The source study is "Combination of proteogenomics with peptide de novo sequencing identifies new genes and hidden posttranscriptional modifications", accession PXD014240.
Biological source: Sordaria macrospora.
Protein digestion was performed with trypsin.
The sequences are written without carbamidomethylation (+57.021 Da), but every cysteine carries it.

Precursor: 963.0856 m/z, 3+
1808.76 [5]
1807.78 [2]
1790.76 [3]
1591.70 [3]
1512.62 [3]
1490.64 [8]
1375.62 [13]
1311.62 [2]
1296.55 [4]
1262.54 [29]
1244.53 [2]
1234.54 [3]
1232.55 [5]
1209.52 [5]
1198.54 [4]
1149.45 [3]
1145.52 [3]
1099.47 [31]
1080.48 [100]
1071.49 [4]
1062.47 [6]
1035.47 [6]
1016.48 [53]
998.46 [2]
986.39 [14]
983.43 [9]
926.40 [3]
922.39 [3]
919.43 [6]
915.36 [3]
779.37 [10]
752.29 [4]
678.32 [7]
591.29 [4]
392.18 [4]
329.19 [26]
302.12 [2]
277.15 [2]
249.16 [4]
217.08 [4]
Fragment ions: 329.19 = y_3 +GPR, 591.29 = y_5 +FD, 678.32 = y_6 +S, 779.37 = y_7 +T, 926.40 = y_8 +M[Oxidation], 983.43 = y_9 +G, 1080.48 = y_10 +P, 1209.52 = y_11 +E, 1296.55 = y_12 +S, 1512.62 = y_14 +DT, 915.36 = b_8, 986.39 = b_9 +A, 1099.47 = b_10 +I, 1262.54 = b_11 +Y, 1375.62 = b_12 +I, 1490.64 = b_13 +D, 1591.70 = b_14 +T, 1807.78 = b_16 +SE, 919.43 = y_9-CH4SO, 1016.48 = y_10-CH4SO, 1062.47 = y_10-H2O, 1145.52 = y_11-CH4SO, 1232.55 = y_12-CH4SO, 922.39 = b_9-CH4SO, 1035.47 = b_10-CH4SO, 1198.54 = b_11-CH4SO, 1244.53 = b_11-H2O, 1311.62 = b_12-CH4SO, 1234.54 = a_11, 217.08 = int(DT), 249.16 = int(IY-CO), 277.15 = int(IY), 302.12 = int(PGM[Oxidation]), 392.18 = int(YID)
Proposed peptide: LDM[Oxidation]EASDHAIYIDTSEPGM[Oxidation]TSFDGPR, secure, 99%
Modifications: oxidation on M3 and oxidation on M19; Formula: C121H183N31O47S2; Precursor error: +0.9 ppm; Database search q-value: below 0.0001; Taxon: Sordaria macrospora; Observed mass: 2886.235 Da